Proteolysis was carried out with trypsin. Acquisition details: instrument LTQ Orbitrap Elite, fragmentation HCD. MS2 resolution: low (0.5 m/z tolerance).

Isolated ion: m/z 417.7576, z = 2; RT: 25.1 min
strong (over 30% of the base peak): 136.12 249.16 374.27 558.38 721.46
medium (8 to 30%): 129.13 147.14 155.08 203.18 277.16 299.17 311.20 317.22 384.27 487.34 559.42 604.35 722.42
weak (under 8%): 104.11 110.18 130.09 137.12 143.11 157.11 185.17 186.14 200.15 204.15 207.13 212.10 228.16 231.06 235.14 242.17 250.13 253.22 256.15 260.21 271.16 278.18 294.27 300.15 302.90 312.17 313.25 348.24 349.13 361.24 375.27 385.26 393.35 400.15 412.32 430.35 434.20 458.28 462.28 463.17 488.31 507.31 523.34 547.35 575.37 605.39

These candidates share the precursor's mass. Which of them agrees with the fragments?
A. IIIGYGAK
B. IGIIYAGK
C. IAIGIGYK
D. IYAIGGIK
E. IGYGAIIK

Which one? D, IYAIGGIK. Matched b and y ions stand at 3 for A, 4 for B, 4 for C, 11 for D and 6 for E.

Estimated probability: 0.99
Peak labels:
ion	m/z
y1	147.14
y2	260.21
y3	317.22
y4	374.27
y5	487.34
y6	558.38
y7	721.46
b2	277.16
b3	348.24
b6	575.37
y1-H2O	129.13
y2-H2O	242.17
y3-H2O	299.17
a2	249.16
a6	547.35
Imm-Y	136.12
y4 13C	375.27
y5 13C	488.31
y6 13C	559.42
y7 13C	722.42